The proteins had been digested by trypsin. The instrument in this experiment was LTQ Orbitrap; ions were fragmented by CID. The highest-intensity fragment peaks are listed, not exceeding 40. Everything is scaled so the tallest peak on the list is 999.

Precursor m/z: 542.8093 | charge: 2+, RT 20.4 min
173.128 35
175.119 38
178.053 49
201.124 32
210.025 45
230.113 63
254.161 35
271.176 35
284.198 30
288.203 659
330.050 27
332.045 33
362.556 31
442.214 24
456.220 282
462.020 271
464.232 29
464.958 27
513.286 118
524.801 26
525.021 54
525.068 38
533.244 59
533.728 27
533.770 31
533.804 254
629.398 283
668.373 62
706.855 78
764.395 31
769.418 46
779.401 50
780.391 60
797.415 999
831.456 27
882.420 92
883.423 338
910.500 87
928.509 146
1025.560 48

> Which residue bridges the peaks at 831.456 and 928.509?
Between the peaks lies a gap of 97.053, matching proline (P), for which the residue mass is 97.053.

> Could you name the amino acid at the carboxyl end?
Arginine (R)

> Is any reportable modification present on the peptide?
Modifications to report: none.

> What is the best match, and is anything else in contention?
RPSDVLEIR
Certainty: firm, 99%

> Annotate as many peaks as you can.
175.119 [y1] | 254.161 [b2] | 271.176 [y2-NH3] | 288.203 [y2] | 456.220 [b4] | 533.804 [parent-H2O^2] | 629.398 [y5] | 668.373 [b6] | 769.418 [a7] | 779.401 [b7-H2O] | 780.391 [b7-NH3] | 797.415 [b7] | 831.456 [y7] | 910.500 [b8] | 928.509 [y8]

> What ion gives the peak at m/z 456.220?
Ion: b4. m/z: 456.220. Corresponds to the first 4 residues (RPSD), charge 1+.

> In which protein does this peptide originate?
Pyruvate kinase (pyk, Q99TG5), residues 196 to 204.